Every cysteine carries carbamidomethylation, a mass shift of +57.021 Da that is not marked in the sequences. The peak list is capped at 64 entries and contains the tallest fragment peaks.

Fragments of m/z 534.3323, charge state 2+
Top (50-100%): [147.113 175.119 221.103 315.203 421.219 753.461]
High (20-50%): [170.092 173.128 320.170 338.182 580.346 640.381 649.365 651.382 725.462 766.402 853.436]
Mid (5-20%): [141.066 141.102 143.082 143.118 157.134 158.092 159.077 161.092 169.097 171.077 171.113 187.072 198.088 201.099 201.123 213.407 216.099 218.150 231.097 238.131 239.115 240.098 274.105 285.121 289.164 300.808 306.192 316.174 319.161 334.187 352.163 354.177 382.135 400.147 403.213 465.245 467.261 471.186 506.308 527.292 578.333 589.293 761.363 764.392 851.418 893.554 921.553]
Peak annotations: 147.113 y_1 +K, 218.150 y_2 +A, 315.203 y_3 +P, 527.292 b_4, 640.381 b_5 +L, 753.461 b_6 +L, 921.553 b_8 +PA, 201.123 y_2-NH3, 893.554 y_8-H2O
Call: RLQELLPAK
Match probability: 95%
Alternative assignments: -
PTMs: none | Elemental formula: C48H86N14O13 | Calculated monoisotopic mass: 1066.6499 Da | Error: +0.2 ppm | Share of listed intensity explained: 22% | Bond coverage: 5 of 8 | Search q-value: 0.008 | From protein: Vitamin K-dependent gamma-carboxylase (Ggcx, O88496) | Position in protein: 326-334 | Precursor neutral mass: 1066.650 Da

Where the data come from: Sample source (organism): Rattus norvegicus. Sample details: strain: Sprague-Dawley; material: liver; treatment: disulfiram; dose: 100 mg/kg body weight; medium: standard diet; time: 12 weeks. Digestion was done with trypsin. Instrument and fragmentation method: Q Exactive, HCD.